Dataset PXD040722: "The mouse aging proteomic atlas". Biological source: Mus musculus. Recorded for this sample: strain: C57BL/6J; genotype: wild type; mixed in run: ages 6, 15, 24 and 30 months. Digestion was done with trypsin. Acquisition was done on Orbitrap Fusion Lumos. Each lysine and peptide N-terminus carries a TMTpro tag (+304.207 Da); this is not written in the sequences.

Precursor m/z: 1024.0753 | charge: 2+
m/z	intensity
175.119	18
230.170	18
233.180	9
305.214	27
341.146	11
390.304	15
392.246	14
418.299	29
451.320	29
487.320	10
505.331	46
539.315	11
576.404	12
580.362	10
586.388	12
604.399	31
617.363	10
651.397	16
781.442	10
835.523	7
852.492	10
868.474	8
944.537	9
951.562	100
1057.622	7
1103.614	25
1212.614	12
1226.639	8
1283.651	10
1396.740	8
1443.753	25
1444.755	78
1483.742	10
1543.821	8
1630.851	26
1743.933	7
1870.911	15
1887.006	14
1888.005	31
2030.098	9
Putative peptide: LSVPQDLMIEELSLR
Match probability: 99%
PTMs: only the fixed ones
Elemental formula: C84[13C]7H156N20[15N]2O28S
Monoisotopic mass: 2046.1356 Da
Explained intensity: 37%
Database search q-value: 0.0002
Residues the ladder does not order: P4-D6, M8-E10, E11-L14
Peak identities:
m/z 175.119: y1+
m/z 617.363: y5+
m/z 1103.614: y9+
m/z 1443.753: y12+
m/z 418.299: b1+
m/z 505.331: b2+
m/z 604.399: b3+
m/z 944.537: b6+
m/z 1057.622: b7+
m/z 487.320: b2-H2O+
m/z 586.388: b3-H2O+
m/z 390.304: a1+
m/z 576.404: a3+
m/z 341.146: int PQD
m/z 305.214: intact tag